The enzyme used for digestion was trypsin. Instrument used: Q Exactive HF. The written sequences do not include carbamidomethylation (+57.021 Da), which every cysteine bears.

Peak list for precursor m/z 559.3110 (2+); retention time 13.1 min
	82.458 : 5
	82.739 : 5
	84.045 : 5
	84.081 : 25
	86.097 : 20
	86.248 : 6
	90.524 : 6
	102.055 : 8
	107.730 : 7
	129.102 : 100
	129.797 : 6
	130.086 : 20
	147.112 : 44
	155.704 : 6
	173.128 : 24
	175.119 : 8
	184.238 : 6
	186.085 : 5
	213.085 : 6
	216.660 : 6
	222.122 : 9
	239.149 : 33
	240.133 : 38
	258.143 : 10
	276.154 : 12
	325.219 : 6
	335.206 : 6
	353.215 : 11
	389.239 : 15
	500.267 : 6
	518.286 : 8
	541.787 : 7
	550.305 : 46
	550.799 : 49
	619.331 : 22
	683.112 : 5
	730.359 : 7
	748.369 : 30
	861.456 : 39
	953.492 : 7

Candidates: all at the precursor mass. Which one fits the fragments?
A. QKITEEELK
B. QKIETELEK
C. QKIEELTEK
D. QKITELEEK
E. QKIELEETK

B; QKIETELEK. Matched ions (b and y): 5 for A, 7 for B, 5 for C, 5 for D and 4 for E.

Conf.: confident
Peak assignments: 84.045 (immonium E-H2O) | 84.081 (immonium K-NH3) | 86.097 (immonium L/I) | 102.055 (immonium E) | 129.102 (y1-H2O) | 130.086 (y1-NH3) | 147.112 (y1) | 239.149 (b2-H2O) | 240.133 (b2-NH3) | 258.143 (y2-H2O) | 276.154 (y2) | 353.215 (b3-NH3) | 389.239 (y3) | 500.267 (y4-H2O) | 518.286 (y4) | 550.305 (prec-H2O 2+) | 550.799 (prec-NH3 2+) | 619.331 (y5) | 730.359 (y6-H2O) | 748.369 (y6) | 861.456 (y7) | 953.492 (b8-H2O)